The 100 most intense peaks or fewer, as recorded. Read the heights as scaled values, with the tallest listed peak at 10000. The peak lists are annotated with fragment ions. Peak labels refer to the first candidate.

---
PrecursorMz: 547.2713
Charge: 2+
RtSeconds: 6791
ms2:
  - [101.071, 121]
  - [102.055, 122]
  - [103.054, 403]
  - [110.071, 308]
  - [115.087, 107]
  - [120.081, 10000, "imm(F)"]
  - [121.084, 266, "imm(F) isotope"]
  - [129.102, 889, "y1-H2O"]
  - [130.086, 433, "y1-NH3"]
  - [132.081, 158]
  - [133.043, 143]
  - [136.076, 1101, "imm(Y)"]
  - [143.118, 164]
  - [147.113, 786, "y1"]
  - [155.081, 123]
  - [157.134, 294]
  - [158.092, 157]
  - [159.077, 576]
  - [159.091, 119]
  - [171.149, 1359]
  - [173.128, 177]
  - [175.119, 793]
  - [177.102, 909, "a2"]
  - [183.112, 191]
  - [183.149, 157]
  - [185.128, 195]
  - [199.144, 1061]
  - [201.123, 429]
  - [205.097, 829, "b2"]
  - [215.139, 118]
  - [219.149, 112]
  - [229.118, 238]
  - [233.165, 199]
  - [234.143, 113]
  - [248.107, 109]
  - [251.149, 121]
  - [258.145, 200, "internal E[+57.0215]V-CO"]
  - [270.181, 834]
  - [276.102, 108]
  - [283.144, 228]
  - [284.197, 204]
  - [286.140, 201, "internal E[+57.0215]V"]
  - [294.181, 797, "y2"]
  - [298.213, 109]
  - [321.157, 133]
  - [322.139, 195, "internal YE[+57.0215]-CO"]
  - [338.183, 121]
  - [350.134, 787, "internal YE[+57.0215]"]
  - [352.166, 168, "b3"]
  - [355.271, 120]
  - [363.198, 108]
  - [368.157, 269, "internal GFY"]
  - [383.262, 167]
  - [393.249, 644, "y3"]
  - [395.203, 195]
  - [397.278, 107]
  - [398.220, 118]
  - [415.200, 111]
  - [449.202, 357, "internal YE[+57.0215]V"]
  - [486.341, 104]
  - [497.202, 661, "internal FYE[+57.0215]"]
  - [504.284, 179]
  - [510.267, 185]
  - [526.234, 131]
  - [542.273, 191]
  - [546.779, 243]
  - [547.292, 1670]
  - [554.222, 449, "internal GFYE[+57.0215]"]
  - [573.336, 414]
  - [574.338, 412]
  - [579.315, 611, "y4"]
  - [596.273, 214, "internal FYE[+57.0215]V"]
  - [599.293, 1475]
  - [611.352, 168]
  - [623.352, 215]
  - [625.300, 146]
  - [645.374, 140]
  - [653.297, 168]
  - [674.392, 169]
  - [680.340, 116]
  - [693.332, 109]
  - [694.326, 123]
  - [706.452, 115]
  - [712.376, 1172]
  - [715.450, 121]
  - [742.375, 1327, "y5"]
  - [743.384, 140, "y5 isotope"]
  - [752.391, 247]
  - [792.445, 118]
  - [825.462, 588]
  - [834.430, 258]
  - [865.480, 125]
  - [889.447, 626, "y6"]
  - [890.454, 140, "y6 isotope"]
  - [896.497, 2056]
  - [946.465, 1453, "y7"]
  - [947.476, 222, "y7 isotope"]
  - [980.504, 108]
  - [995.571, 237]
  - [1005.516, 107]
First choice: FGFYE[+57.0215]VFK
Probability correct: 90%
Alternative assignments: none close
PTMs: carbamidomethylation on E5; Error: +0.0 ppm; Cleavages seen: 7 of 7; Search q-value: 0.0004; Protein: Solute carrier family 25 member 3 (Slc25a3, Q8VEM8); Position in protein: 133-140; Protein's organism: Mus musculus; Precursor neutral mass: 1092.528 Da

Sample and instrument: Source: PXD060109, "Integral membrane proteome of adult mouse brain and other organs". Species of origin: Mus musculus. Conditions of this sample: genotype: wild type; material: bladder; extract: integral membrane fraction (carbonate-extracted); time: adult. The proteins were cleaved with trypsin.